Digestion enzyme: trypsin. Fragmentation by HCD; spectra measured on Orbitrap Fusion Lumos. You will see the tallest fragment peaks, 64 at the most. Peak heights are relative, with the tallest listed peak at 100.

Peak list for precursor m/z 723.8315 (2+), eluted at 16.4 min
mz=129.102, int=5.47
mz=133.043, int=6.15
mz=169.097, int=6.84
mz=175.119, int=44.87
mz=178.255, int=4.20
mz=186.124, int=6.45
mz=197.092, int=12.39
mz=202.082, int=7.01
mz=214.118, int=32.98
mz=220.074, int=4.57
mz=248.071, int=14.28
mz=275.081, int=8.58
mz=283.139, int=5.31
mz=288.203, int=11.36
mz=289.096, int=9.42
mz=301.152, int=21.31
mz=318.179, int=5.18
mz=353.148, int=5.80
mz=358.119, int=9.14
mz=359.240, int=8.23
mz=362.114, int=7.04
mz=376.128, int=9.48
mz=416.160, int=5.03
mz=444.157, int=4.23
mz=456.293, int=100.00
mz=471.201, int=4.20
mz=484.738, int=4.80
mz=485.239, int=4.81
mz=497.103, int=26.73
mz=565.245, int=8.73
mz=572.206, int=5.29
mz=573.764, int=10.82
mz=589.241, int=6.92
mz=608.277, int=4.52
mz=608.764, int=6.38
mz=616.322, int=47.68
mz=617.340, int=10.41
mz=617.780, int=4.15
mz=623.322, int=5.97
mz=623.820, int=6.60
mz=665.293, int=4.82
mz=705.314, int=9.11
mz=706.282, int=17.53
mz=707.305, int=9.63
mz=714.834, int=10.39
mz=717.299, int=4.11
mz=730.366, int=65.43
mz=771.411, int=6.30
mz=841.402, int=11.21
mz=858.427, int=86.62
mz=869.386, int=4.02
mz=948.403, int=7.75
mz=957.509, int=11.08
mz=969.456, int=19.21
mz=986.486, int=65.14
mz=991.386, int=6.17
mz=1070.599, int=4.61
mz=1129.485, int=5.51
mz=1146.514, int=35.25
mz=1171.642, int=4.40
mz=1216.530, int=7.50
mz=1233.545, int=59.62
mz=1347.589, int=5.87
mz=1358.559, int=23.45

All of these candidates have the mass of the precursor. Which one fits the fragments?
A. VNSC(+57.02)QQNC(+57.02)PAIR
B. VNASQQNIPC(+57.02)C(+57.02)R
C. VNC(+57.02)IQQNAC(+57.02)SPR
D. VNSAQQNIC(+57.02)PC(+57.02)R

A, i.e. VNSC(+57.02)QQNC(+57.02)PAIR.

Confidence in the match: firm, 99%
What each peak is: Imm-C(cam) = 133.043 | int PA = 169.097 | y1 = 175.119 | a2 = 186.124 | b2-NH3 = 197.092 | int NS = 202.082 | b2 = 214.118 | int SC(+57.02)-CO = 220.074 | int SC(+57.02) = 248.071 | int NC(+57.02) = 275.081 | b3-H2O = 283.139 | y2 = 288.203 | int C(+57.02)Q = 289.096 | b3 = 301.152 | int SC(+57.02)Q-H2O = 358.119 | y3 = 359.240 | int NSC(+57.02) = 362.114 | int SC(+57.02)Q = 376.128 | b4-NH3 = 444.157 | y4 = 456.293 | y9-NH3(2+) = 565.245 | y9(2+) = 573.764 | b5 = 589.241 | y10-H2O(2+) = 608.277 | y10-NH3(2+) = 608.764 | y5 = 616.322 | y11-H2O(2+) = 665.293 | prec-H2O(2+) = 714.834 | b6 = 717.299 | y6 = 730.366 | y7-NH3 = 841.402 | y7 = 858.427 | y8-NH3 = 969.456 | y8 = 986.486 | y9-NH3 = 1129.485 | y9 = 1146.514 | y10-NH3 = 1216.530 | y10 = 1233.545 | y11 = 1347.589